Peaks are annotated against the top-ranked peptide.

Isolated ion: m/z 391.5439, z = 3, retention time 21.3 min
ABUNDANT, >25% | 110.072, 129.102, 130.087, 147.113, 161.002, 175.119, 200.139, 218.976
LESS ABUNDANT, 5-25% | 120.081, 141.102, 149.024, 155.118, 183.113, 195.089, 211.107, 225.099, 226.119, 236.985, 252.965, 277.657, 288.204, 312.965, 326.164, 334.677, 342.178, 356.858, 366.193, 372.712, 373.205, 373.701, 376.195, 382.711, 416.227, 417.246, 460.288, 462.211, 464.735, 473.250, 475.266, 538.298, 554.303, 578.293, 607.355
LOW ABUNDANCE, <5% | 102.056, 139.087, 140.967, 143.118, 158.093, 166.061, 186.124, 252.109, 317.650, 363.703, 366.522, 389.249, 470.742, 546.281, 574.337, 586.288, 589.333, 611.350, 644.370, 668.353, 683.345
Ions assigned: y1 +K (147.113); y3 +NK (389.249); y4 +A (460.288); y5 +F (607.355); y6^2 +H (372.712); y7^2 +S (416.227); y8^2 +N (473.250); b3 +NIN (342.178); y1-H2O (129.102); y1-NH3 (130.087); y8-NH3^2 (464.735); b2-NH3 (211.107); a2 (200.139); imm. H (110.072); imm. F (120.081)
Rank 1: NINSHFANKK - 99%
PTMs: none
Matched intensity: 44%
Taxon: Homo sapiens
Observed mass: 1171.610 Da
Order not shown by the fragments: N1-I2, N8-K9

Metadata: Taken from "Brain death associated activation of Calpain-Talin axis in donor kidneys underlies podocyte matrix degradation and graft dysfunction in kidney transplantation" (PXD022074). The origin of the sample is Homo sapiens. The sample: run type: fraction series; material: kidney cortex biopsy, pooled; fraction: gel slice 08. The proteins were cleaved with trypsin. Instrument used: Q Exactive HF.